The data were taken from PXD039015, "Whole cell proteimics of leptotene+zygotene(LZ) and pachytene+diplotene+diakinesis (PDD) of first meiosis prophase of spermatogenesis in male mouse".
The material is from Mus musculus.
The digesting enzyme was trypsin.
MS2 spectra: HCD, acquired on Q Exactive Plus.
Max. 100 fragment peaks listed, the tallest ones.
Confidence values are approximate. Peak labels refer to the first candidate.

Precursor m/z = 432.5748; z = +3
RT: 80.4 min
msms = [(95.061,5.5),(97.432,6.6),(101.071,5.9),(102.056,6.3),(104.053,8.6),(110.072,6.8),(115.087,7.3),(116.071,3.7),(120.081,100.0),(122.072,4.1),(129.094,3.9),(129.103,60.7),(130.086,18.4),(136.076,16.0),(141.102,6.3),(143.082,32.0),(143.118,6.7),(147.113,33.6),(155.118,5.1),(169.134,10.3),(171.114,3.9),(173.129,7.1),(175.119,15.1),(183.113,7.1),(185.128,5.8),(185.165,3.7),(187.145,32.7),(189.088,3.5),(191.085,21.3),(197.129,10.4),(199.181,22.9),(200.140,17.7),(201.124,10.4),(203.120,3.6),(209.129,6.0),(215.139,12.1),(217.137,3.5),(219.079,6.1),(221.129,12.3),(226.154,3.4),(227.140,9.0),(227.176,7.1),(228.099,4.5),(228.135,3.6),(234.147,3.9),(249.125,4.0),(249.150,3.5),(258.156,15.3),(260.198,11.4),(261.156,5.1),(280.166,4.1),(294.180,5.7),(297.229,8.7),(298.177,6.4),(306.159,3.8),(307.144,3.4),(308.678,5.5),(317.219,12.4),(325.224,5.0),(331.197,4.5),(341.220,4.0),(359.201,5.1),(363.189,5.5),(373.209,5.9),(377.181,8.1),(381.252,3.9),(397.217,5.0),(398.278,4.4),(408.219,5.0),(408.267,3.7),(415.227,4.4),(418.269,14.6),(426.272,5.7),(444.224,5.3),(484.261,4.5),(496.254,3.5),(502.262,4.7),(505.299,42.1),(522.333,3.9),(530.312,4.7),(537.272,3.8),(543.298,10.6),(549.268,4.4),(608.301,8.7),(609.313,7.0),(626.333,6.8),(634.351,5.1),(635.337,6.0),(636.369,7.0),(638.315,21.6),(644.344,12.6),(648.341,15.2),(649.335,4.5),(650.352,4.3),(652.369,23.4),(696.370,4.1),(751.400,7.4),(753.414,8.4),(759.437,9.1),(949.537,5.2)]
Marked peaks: y1 at 147.113 | y2 at 260.198 | y3 at 317.219 | y4 at 418.269 | y5 at 505.299 | y6 at 652.369 | y7 at 753.414 | y9 at 949.537 | b2 at 219.079 | b4 at 444.224 | b5 at 543.298 | b6 at 644.344 | y1-H2O at 129.103 | y1-NH3 at 130.086 | y4-NH3(2+) at 201.124 | y6-H2O at 634.351 | y6-NH3 at 635.337 | y10-H2O(2+) at 530.312 | b6-H2O at 626.333 | a2 at 191.085 | internal PVT-H2O at 280.166 | internal PVT at 298.177 | internal KPV at 325.224 | internal KPVT at 426.272 | imm. M at 104.053 | imm. F at 120.081
Best candidate: SMKPVTFSTGIK 0.99
Formula: C58H98N14O17S
Theoretical neutral mass: 1294.6955 Da
Mass error: +5.4 ppm
Share of listed intensity explained: 45%
Backbone bonds with an ion: 10 of 11
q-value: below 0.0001
Protein match: CDK-activating kinase assembly factor MAT1 (Mnat1, P51949)
Protein's organism: Mus musculus
Measured neutral mass: 1294.703 Da
Order not shown by the fragments: S1-M2